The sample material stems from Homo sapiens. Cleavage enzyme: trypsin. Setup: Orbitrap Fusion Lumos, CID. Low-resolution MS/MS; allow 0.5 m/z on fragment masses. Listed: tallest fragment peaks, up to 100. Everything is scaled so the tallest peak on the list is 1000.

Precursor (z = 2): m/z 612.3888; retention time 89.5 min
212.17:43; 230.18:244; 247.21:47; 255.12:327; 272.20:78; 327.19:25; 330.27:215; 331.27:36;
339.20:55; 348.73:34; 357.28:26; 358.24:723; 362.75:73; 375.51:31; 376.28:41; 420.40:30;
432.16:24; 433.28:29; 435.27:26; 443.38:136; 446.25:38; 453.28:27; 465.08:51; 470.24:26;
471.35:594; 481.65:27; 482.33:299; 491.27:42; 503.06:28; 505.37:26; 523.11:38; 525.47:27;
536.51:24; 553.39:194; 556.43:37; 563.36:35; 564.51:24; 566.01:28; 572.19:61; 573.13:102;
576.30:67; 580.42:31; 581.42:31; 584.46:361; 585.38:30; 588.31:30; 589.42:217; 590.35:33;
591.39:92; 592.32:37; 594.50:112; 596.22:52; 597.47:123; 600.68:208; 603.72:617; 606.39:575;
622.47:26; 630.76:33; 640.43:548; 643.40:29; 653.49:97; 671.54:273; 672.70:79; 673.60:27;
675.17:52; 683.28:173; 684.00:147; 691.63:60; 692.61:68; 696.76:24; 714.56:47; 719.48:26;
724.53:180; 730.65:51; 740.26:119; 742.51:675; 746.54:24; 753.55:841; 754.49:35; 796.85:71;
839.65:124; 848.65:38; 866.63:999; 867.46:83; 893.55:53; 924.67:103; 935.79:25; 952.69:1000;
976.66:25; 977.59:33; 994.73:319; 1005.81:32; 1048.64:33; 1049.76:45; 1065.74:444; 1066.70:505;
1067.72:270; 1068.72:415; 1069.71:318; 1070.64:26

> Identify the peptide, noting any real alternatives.
[+229.1629]-QILSAPLPR
Probability: 99%

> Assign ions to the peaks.
952.69 = b_7; 866.63 = y_8; 753.55 = y_7; 358.24 = b_1; 742.51 = b_5; 603.72 = parent-H2O^2+; 471.35 = b_2; 640.43 = y_6; 584.46 = b_3; 482.33 = y_4; 671.54 = b_4; 330.27 = a_1; 553.39 = y_5; 724.53 = b_5-H2O; 443.38 = a_2; 839.65 = b_6; 924.67 = a_7; 653.49 = b_4-H2O; 867.46 = y_8 iso1; 672.70 = b_4 iso1; 272.20 = y_2; 714.56 = a_5; 1049.76 = b_8; 848.65 = y_8-H2O; 556.43 = a_3; 754.49 = y_7 iso1; 585.38 = b_3 iso1; 453.28 = b_2-H2O; 622.47 = y_6-H2O